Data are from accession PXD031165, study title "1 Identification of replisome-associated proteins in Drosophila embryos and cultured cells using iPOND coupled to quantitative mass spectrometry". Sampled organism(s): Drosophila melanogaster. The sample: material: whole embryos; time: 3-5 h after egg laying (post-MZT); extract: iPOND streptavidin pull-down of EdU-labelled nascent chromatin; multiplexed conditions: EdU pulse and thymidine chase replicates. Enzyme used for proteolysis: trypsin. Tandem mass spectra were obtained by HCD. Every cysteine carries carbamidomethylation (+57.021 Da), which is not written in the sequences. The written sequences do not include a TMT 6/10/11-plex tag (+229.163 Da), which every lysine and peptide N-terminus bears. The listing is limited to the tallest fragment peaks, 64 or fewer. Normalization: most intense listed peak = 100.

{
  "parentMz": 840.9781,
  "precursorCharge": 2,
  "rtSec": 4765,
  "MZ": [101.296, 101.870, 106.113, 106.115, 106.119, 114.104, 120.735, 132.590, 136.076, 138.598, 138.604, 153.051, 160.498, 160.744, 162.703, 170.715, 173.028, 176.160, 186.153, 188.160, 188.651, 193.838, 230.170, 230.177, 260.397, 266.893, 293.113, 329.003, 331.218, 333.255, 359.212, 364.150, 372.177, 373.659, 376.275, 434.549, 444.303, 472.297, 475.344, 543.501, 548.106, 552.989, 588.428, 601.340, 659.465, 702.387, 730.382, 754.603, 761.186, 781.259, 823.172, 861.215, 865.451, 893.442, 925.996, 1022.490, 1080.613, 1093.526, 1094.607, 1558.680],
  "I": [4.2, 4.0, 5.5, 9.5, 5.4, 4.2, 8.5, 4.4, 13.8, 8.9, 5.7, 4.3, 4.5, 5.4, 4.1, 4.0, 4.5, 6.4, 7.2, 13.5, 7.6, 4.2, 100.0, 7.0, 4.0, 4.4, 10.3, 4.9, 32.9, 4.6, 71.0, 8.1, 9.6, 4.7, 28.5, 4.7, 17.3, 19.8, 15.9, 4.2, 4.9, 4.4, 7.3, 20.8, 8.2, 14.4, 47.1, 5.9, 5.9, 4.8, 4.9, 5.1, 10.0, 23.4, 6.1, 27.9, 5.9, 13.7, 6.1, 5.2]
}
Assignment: EIEEYEALVK (near certain)
Modifications: only the fixed ones; Chemical formula: C71[13C]8H127N13[15N]2O24; Calculated monoisotopic mass: 1679.9387 Da; Bond coverage: 9 of 9; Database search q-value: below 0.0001; Order taken from the database: none
Peak identities:
- 136.08: imm Y
- 230.17: intact tag
- 293.11: internal EY
- 331.22: a1
- 359.21: b1
- 364.15: internal YEA
- 372.18: internal IEE
- 376.28: y1
- 444.30: a2
- 472.30: b2
- 475.34: y2
- 588.43: y3
- 601.34: b3
- 659.47: y4
- 702.39: a4
- 730.38: b4
- 865.45: a5
- 893.44: b5
- 1022.49: b6
- 1080.61: y7
- 1093.53: b7